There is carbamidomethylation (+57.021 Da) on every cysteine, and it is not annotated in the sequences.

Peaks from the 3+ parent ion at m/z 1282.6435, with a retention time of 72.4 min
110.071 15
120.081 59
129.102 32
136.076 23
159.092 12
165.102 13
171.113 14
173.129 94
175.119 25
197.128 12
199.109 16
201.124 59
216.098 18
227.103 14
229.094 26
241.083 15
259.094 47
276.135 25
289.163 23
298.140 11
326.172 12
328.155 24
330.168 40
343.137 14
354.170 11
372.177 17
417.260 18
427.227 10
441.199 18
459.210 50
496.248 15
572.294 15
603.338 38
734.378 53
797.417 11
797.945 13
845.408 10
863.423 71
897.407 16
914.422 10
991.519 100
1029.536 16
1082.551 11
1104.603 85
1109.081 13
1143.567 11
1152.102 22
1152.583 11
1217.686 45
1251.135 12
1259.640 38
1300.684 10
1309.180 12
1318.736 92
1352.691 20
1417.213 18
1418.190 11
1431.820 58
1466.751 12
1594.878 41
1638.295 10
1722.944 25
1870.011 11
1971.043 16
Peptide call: SIEELNNNVESVSQSSASTFQYITLLKEMWKNR (very strong)
Calculated mass: 3844.8942 Da | Matched intensity: 82% | Bonds covered: 25 of 32 | From protein: Fibrinogen beta chain (FGB, A0A6J2DE39) | Location: 119-151 | Precursor neutral mass: 3844.909 Da | Order taken from the database: S1-I2, S13-Q14, S15-S18
Ion assignments:
120.081	immonium F
136.076	immonium Y
159.092	immonium W
173.129	a2
175.119	y1
201.124	b2
216.098	SQ internal
229.094	NN internal
241.083	EE-H2O internal
259.094	EE internal
276.135	FQ internal
289.163	y2
330.168	b3
343.137	NNN internal
354.170	IEE-H2O internal
372.177	IEE internal
417.260	y3
441.199	b4-H2O
459.210	b4
572.294	b5
603.338	y4
734.378	y5
797.945	y12++
845.408	y6-H2O
863.423	y6
914.422	b8
991.519	y7
1104.603	y8
1152.102	y19++
1217.686	y9
1251.135	y21-NH3++
1259.640	y21++
1309.180	y22++
1318.736	y10
1352.691	y23++
1417.213	y24++
1431.820	y11
1466.751	y25++
1594.878	y12
1722.944	y13
1870.011	y14
1971.043	y15

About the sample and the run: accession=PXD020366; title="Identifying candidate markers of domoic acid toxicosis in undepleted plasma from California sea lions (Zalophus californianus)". Material from Zalophus californianus was analysed. Sample conditions: material: plasma, undepleted. The protease used was trypsin. MS instrument: Orbitrap Fusion Lumos.